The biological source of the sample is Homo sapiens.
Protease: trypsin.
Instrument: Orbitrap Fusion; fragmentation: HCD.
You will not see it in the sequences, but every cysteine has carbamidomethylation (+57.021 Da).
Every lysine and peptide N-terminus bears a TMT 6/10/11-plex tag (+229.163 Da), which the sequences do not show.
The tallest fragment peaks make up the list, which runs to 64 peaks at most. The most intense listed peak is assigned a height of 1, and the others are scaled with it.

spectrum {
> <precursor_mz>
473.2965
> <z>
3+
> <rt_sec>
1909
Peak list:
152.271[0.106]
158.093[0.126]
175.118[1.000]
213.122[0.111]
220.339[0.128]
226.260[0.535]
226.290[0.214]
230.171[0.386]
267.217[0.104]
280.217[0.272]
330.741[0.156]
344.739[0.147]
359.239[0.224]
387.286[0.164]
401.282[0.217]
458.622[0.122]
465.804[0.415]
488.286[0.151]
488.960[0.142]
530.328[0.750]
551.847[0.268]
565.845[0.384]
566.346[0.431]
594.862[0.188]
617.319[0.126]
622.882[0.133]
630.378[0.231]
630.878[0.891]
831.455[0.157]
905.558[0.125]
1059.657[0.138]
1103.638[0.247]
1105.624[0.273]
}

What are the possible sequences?
KTLEEAIR
Conf.: confident, 99%

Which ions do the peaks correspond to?
y1 at 175.118, y3 at 359.239, y4 at 488.286, y5 at 617.319, y7 at 831.455, b2(2+) at 344.739, b3(2+) at 401.282, b4(2+) at 465.804, b5 at 1059.657, b5(2+) at 530.328, b6(2+) at 565.845, y1-17 at 158.093, intact tag at 230.171, b6(2+) M+1 at 566.346

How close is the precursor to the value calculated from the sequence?
Theoretical m/z = 473.2975, thus error = -2.1 ppm.